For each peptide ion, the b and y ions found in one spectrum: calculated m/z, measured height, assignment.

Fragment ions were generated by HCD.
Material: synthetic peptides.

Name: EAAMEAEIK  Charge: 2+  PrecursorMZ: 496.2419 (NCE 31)
-----
862.434 6% y8
845.371 1% b8
791.397 40% y7
720.360 46% y6
603.244 1% b6
589.319 100% y5
532.207 6% b5
460.277 51% y4
396.202 4% y7^2+
389.239 11% y3
360.683 17% y6^2+
272.124 12% b3
260.197 49% y2
201.087 41% b2
147.113 51% y1
-----

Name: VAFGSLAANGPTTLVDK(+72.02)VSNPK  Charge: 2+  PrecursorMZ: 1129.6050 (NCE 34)
-----
1683.891 32% y16
1612.854 53% y15
1541.817 68% y14
1427.774 100% y13
1370.753 59% y12
1172.652 17% y10
1071.604 27% y9
958.520 59% y8
859.452 58% y7
744.425 45% y6
646.356 11% b7
544.309 42% y5
462.235 15% b5
445.241 51% y4
358.208 28% y3
244.166 72% y2
171.113 20% b2
147.113 19% y1
-----

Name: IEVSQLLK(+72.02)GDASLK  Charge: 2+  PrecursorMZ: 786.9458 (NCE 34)
-----
1459.800 5% y13
1330.758 27% y12
1231.689 55% y11
1144.657 16% y10
1016.599 44% y9
903.515 63% y8
790.430 61% y7
670.377 6% b6
590.314 65% y6
557.293 12% b5
533.293 10% y5
452.261 4% y8^2+
429.234 5% b4
418.266 25% y4
347.229 12% y3
342.202 14% b3
260.197 11% y2
243.134 100% b2
147.113 27% y1
-----

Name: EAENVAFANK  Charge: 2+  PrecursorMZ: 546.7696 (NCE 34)
-----
963.489 6% y9
946.427 15% b9
892.452 18% y8
763.410 29% y7
649.367 25% y6
550.298 100% y5
543.241 3% b5
479.261 58% y4
444.173 3% b4
332.193 48% y3
330.130 6% b3
325.187 2% y6^2+
261.156 46% y2
201.087 22% b2
147.113 31% y1
-----

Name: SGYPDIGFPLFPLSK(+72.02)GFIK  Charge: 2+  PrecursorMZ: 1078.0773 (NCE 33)
-----
1750.978 2% y15
1635.951 3% y14
1522.867 25% y13
1465.845 10% y12
1318.777 100% y11
1221.724 6% y10
1108.640 23% y9
961.572 77% y8
864.519 3% y7
837.378 5% b8
751.435 21% y6
733.426 2% y12^2+
690.309 3% b7
664.403 10% y5
659.892 1% y11^2+
633.288 5% b6
520.204 5% b5
464.287 11% y4
407.265 2% y3
405.177 2% b4
308.124 17% b3
260.197 5% y2
147.113 5% y1
-----

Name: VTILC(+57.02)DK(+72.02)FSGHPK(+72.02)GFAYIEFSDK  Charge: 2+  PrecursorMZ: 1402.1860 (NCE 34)
-----
1473.726 100% y12
1176.557 48% y10
901.430 51% y7
738.367 38% y6
625.283 66% y5
496.240 96% y4
427.292 33% b4
349.172 100% y3
314.207 38% b3
262.140 45% y2
201.123 71% b2
147.113 64% y1
-----

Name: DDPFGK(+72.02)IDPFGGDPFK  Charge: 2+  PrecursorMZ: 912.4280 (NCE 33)
-----
1496.742 6% y13
1349.674 29% y12
1292.652 10% y11
1092.536 31% y10
979.452 35% y9
864.425 100% y8
845.404 7% b7
797.401 9% y14^2+
767.372 6% y7
732.320 26% b6
620.304 17% y6
563.282 4% y5
532.204 10% b5
506.261 7% y4
475.182 2% b4
391.234 55% y3
328.114 18% b3
294.181 11% y2
231.061 5% b2
147.113 18% y1
-----

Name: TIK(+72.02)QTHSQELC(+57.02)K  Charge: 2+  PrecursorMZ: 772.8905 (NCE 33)
-----
1238.638 65% b10
1125.553 96% b9
868.452 36% b7
781.420 30% b6
563.280 33% b9^2+
415.255 100% b3
215.139 53% b2
147.113 87% y1
-----

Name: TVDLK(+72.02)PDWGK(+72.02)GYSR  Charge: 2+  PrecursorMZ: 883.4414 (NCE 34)
-----
1565.759 5% y12
1450.733 3% y11
1337.648 11% y10
1137.532 100% y9
1040.480 4% y8
925.453 32% y7
739.373 6% y6
682.352 1% y5
669.328 3% y10^2+
629.350 1% b5
569.270 3% y9^2+
482.236 4% y4
463.230 1% y7^2+
429.234 11% b4
425.214 1% y3
316.150 26% b3
262.151 1% y2
201.123 10% b2
175.119 3% y1
-----

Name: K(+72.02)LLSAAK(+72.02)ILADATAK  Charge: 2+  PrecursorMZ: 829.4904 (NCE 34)
-----
1457.857 7% y14
1344.773 87% y13
1231.689 94% y12
1144.657 45% y11
1073.620 55% y10
1002.583 38% y9
969.598 4% b8
856.514 9% b7
802.467 47% y8
689.383 57% y7
656.398 21% b6
585.361 5% b5
576.299 42% y6
514.324 8% b4
505.262 28% y5
427.292 83% b3
390.235 27% y4
319.198 11% y3
314.207 100% b2
218.150 11% y2
147.113 17% y1
-----

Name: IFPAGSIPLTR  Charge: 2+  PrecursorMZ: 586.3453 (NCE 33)
-----
911.531 100% y9
814.478 91% y8
743.441 94% y7
686.420 14% y6
599.388 11% y5
529.803 7% y10^2+
486.303 64% y4
456.269 81% y9^2+
372.224 7% y7^2+
358.213 2% b3
261.160 16% b2
175.119 24% y1
-----

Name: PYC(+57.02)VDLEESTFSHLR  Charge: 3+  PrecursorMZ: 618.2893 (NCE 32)
-----
1333.638 8% y11
1218.611 1% y10
1105.527 19% y9
1006.419 3% b8
976.485 17% y8
877.376 6% b7
847.442 14% y7
783.332 3% b13^2+
760.410 11% y6
748.333 12% b6
659.362 36% y5
635.249 35% b5
609.809 13% y10^2+
520.222 7% b4
512.294 27% y4
488.746 6% y8^2+
425.262 13% y3
421.154 15% b3
380.709 2% y6^2+
330.185 10% y5^2+
288.203 13% y2
261.123 24% b2
256.651 4% y4^2+
213.135 11% y3^2+
175.119 100% y1
-----